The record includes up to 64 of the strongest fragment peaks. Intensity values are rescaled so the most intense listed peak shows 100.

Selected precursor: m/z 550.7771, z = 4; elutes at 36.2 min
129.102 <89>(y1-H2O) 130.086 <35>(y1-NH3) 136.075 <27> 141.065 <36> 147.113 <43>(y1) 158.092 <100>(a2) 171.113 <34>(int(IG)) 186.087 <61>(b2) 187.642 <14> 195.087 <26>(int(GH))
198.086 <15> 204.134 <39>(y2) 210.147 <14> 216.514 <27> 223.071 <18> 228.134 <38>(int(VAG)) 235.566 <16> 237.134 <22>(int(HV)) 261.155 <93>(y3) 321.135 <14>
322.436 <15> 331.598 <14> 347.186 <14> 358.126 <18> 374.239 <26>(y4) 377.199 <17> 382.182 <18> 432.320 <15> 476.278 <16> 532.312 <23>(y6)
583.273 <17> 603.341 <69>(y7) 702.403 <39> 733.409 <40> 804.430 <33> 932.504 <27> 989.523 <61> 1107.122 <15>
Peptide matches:
1) NAAGGSHVDSIGHGTHVAGTIGGK (90%)
Theoretical neutral mass: 2199.0781 Da | Precursor mass error: +0.5 ppm | Intensity explained: 56% | Protein match: Alkaline protease 1 (alp1, P28296) | Cleavage: one end was not made by the enzyme | Residues the ladder does not order: N1-A2, A3-V17, G19-T20

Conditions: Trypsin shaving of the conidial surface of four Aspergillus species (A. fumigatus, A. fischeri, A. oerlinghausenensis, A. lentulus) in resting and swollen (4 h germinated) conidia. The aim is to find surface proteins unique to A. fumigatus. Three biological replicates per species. Experimental condition: material: conidial surface peptides (trypsin shaving); medium: potato dextrose agar. The digest was prepared with trypsin. The experiment used Q Exactive HF as its mass spectrometer.